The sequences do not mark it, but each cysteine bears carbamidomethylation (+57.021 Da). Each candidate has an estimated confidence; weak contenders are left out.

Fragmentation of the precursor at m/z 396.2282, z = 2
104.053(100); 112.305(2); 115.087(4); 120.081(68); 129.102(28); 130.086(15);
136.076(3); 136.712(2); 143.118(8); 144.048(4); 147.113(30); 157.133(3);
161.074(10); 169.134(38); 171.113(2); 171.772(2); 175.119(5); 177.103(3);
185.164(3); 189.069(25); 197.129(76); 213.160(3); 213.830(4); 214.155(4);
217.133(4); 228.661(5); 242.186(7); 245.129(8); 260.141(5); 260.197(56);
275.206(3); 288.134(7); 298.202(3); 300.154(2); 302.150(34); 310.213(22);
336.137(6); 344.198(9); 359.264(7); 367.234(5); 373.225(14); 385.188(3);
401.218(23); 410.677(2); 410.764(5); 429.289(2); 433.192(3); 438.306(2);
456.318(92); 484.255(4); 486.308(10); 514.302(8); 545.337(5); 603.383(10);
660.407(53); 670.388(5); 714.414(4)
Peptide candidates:
1) MGFPVIK [99%]
Mods: none; Molecular formula: C38H62N8O8S; Mass error: +0.9 ppm; Intensity explained: 85%; Bonds covered: 6 of 6; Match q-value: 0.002
Ion assignments: 104.05 [imm. M], 456.32 [y4], 197.13 [int(PV)], 120.08 [imm. F], 260.20 [y2], 660.41 [y6], 169.13 [int(PV-CO)], 302.15 [int(GFP)], 147.11 [y1], 129.10 [y1-H2O], 189.07 [b2], 401.22 [int(GFPV)], 310.21 [int(PVI)], 130.09 [y1-NH3], 603.38 [y5], 161.07 [a2], 344.20 [int(FPV)], 245.13 [int(FP)], 359.26 [y3], 242.19 [y2-H2O], 336.14 [b3], 228.66 [y4^2+], 217.13 [int(FP-CO)], 213.16 [int(VI)], 433.19 [b4], 185.16 [int(VI-CO)], 438.31 [y4-H2O]

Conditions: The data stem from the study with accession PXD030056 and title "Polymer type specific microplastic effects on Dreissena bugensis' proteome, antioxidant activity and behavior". The specimen is from Dreissena rostriformis bugensis. Recorded for this sample: material: digestive gland. Peptides were produced with trypsin as the protease. The mass spectrometer used for acquisition was Q Exactive HF-X.